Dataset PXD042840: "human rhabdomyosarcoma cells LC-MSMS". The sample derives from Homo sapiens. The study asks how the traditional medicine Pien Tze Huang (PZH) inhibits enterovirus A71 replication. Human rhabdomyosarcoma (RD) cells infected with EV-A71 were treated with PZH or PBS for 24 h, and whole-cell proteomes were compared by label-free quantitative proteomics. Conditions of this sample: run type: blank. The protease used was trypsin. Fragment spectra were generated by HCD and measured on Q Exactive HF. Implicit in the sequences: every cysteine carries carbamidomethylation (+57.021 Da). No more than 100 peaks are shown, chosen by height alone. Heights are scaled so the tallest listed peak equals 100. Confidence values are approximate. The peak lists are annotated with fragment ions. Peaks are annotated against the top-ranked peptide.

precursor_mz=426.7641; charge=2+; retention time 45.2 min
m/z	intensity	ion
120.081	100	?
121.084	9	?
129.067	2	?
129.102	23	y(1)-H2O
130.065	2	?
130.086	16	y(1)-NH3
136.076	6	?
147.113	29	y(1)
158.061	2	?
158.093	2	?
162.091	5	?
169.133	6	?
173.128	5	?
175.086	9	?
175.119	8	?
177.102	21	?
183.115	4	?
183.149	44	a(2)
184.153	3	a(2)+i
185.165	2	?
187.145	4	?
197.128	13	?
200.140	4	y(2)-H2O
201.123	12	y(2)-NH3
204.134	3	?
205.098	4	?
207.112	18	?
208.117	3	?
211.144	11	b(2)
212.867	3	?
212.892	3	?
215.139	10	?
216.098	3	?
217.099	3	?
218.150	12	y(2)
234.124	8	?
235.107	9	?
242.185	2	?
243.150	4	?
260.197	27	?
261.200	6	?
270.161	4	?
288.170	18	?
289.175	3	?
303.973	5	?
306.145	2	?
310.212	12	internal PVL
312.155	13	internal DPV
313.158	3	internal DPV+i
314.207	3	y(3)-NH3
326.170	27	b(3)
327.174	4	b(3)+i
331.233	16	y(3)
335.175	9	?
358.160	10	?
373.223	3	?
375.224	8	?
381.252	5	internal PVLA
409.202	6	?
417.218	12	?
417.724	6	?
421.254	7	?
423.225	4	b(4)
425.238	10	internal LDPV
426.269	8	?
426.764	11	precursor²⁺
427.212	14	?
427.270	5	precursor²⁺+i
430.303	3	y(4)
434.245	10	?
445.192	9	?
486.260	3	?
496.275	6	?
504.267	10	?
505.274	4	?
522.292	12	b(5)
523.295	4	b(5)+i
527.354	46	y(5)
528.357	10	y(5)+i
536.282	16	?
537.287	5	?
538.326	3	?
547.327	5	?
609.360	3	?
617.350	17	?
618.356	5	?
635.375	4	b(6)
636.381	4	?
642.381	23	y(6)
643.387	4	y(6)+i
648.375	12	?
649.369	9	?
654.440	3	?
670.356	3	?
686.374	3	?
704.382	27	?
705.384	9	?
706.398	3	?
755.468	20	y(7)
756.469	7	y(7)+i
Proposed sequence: PLDPVLAK
Assignment confidence: confident
Mass error: +2.3 ppm; Intensity explained: 40%; Bonds covered: 7 of 7; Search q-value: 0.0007; Protein match: Leucine-rich repeat-containing protein 59 (LRRC59, Q96AG4); Protein positions: 119-126; Precursor neutral mass: 851.514 Da; Peptide ends: one end was not made by the enzyme